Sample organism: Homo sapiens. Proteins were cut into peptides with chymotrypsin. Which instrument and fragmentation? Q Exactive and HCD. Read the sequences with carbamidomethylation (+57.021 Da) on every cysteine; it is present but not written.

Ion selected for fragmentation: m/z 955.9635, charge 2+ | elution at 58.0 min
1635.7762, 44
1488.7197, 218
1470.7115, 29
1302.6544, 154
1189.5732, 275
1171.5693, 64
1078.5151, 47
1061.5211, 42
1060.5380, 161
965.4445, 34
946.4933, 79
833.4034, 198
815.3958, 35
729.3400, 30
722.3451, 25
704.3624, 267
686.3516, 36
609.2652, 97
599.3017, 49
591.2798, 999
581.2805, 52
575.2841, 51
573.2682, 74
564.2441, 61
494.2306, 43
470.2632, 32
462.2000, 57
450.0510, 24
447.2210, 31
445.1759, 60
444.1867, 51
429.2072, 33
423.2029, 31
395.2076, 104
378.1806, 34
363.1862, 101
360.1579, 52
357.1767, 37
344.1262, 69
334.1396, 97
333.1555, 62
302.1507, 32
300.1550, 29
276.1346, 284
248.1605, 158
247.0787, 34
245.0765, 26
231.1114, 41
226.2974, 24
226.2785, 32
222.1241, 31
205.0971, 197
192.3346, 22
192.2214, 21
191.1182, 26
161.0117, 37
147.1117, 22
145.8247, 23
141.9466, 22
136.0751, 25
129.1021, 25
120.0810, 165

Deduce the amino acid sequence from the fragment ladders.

The precursor appears at m/z 955.9635 with charge 2+; its neutral mass is 1909.912 Da.

y series, read from the C-terminus, starting from water plus a proton (19.018):
y1 147.1117: +128.0939 = K
y2 248.1605: +101.0488 = T
y3 363.1862: +115.0257 = D
y4 494.2306: +131.0444 = M
y5 591.2798: +97.0492 = P
y6 704.3624: +113.0826 = L/I
y7 833.4034: +129.0410 = E
y8 946.4933: +113.0899 = L/I
y9 1060.5380: +114.0447 = N
y10 1189.5732: +129.0352 = E
y11 1302.6544: +113.0812 = L/I
y? 1488.7197: +186.0653 = a gap consistent with W, or A + D, or E + G
y? 1635.7762: +147.0565 = F
Gap from the last y ion to MH+: 275.14 = a gap consistent with F + K, or F + Q, or K + M(+15.99)

b series, N-terminal residue first, counted from a proton (1.007):
b2 205.0971: +204.0898 = a gap consistent with F + G
b3 276.1346: +71.0375 = A
b4 423.2029: +147.0683 = F
b? 609.2652: +186.0623 = a gap consistent with W, or A + D, or E + G
b? 722.3451: +113.0799 = L/I
b? 965.4445: +243.0994 = a gap consistent with D + Q, or E + N, or G + W
b? 1078.5151: +113.0706 = L/I

Sequence with mass gaps: [204.0898 Da]AF[186.0623 Da]LENLELPMDTK. Leu and Ile weigh the same, so both are written L.

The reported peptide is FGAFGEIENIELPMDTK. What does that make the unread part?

Gap 204.0898 -> FG (204.090)
Gap 186.0623 -> GE (186.064)
The whole peptide comes to 1909.913 Da, against 1909.912 measured.

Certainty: very high
Assigned peaks: 120.0810 (imm. F), 129.1021 (y1-H2O+), 147.1117 (y1+), 205.0971 (b2+), 248.1605 (y2+), 276.1346 (b3+), 300.1550 (internal-GEI), 333.1555 (internal-GAFG), 334.1396 (internal-FGE), 344.1262 (internal-PMD), 357.1767 (internal-IEN), 363.1862 (y3+), 395.2076 (a4+), 423.2029 (b4+), 445.1759 (internal-PMDT), 447.2210 (internal-FGEI), 470.2632 (internal-IENI), 494.2306 (y4+), 573.2682 (y5-H2O+), 591.2798 (y5+), 609.2652 (b6+), 686.3516 (y6-H2O+), 704.3624 (y6+), 722.3451 (b7+), 815.3958 (y7-H2O+), 833.4034 (y7+), 946.4933 (y8+), 965.4445 (b9+), 1060.5380 (y9+), 1078.5151 (b10+), 1171.5693 (y10-H2O+), 1189.5732 (y10+), 1302.6544 (y11+), 1470.7115 (y13-H2O+), 1488.7197 (y13+), 1635.7762 (y14+)